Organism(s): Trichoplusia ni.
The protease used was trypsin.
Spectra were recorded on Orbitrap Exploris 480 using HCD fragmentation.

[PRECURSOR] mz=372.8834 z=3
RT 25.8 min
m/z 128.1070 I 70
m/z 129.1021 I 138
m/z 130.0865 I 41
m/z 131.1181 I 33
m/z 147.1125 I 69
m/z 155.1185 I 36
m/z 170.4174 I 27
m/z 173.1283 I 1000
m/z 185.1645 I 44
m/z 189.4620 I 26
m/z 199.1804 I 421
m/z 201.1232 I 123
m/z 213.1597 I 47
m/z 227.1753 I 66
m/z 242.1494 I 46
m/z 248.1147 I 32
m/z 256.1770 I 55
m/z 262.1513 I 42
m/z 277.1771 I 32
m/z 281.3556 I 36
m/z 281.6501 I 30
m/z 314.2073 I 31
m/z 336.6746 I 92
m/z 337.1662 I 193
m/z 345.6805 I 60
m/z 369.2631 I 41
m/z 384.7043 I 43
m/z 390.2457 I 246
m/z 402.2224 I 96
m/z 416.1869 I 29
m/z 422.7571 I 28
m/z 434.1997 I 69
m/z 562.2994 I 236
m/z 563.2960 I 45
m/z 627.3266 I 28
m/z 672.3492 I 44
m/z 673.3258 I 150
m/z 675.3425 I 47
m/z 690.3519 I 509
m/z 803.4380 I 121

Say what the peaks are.
* 129.1021 = y1-18
* 130.0865 = y1-17
* 147.1125 = y1
* 173.1283 = a2
* 185.1645 = internal-VI-28
* 199.1804 = internal-II-28
* 201.1232 = b2
* 213.1597 = internal-VI
* 227.1753 = internal-II
* 242.1494 = internal-IQ
* 281.6501 = y5^2+
* 314.2073 = b3
* 336.6746 = y6-18^2+
* 337.1662 = y6-17^2+
* 345.6805 = y6^2+
* 390.2457 = y3
* 402.2224 = y7^2+
* 416.1869 = internal-GDSR
* 562.2994 = y5
* 673.3258 = y6-17
* 690.3519 = y6
* 803.4380 = y7

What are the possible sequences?
- TVIIQGDSRK | almost certain, 99%

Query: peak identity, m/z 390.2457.
The peak at m/z 390.2457 belongs to y3, i.e. the last 3 residues (SRK), charge 1+.

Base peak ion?
The peak at m/z 173.1283 is the ion a2, which here means the first 2 residues (TV), charge 1+, minus CO.